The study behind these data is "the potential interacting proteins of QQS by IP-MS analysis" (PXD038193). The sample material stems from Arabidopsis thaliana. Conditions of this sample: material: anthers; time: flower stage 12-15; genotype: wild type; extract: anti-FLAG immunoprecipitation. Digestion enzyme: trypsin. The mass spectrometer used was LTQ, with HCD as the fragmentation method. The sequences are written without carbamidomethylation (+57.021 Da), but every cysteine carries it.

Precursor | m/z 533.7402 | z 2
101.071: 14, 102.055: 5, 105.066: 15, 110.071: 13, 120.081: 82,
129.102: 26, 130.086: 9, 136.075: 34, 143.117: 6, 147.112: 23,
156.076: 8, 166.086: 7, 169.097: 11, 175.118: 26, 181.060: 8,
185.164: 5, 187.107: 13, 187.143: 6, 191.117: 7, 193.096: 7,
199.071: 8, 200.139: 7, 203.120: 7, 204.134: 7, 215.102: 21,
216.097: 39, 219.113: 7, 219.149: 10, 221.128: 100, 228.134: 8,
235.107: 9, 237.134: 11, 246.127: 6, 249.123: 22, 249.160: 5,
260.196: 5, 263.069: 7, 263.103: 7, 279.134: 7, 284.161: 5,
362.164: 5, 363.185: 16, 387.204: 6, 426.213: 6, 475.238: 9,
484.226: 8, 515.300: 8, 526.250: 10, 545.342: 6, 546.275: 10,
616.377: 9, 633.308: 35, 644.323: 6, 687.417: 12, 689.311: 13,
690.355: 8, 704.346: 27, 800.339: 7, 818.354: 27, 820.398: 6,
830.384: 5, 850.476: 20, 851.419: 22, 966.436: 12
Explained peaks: 102.06 imm E | 120.08 imm F | 129.10 y1-H2O | 130.09 y1-NH3 | 136.08 imm Y | 147.11 y1 | 221.13 a2 | 249.12 b2 | 363.19 y3 | 526.25 y4 | 689.31 y5 | 800.34 y6-H2O | 818.35 y6
Proposed sequence: TFEYYSEK - 99%
Modified residues: none | Molecular formula: C50H67N9O17 | Calculated mass: 1065.4655 Da | Cleavages seen: 5 of 7 | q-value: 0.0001 | Observed mass: 1065.466 Da | Order not shown by the fragments: T1-F2, S6-E7